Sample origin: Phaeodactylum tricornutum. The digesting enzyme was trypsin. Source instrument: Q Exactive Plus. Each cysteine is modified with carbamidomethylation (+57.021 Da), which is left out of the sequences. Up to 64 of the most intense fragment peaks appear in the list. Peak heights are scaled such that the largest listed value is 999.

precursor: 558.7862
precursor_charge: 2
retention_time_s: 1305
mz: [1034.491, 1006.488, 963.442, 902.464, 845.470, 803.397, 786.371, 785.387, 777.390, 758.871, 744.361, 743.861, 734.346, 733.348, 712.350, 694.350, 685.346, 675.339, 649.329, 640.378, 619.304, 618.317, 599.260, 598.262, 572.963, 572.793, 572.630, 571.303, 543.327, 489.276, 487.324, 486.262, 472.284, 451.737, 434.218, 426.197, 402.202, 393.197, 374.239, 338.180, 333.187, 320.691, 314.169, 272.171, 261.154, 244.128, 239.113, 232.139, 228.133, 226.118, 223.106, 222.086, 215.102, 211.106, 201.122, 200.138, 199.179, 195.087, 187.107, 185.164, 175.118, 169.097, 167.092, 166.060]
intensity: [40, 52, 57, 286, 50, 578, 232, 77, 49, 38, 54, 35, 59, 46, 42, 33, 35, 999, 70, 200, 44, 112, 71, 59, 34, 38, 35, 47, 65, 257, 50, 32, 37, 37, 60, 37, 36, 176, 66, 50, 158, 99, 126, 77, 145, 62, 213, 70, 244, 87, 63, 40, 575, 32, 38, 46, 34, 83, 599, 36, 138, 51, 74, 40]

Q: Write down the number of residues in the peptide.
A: The peptide is 11 residues long.

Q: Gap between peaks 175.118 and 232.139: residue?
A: A gap of 57.021 fits glycine (G), residue mass 57.021.

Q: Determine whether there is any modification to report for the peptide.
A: No, none to report.

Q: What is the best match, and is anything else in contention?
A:
1. DVVQGEGVTGR (0.99)

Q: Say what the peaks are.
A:
y1: 175.118
a2: 187.107
int VQ-CO: 200.138
int VT: 201.122
b2: 215.102
int VQ: 228.133
y2: 232.139
b3: 314.169
y3: 333.187
y8-H2O^2: 393.197
y8^2: 402.202
y9^2: 451.737
y5: 489.276
y6: 618.317
y7: 675.339
y8-H2O: 785.387
y8-NH3: 786.371
y8: 803.397
y9: 902.464

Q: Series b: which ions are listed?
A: b2 and b3.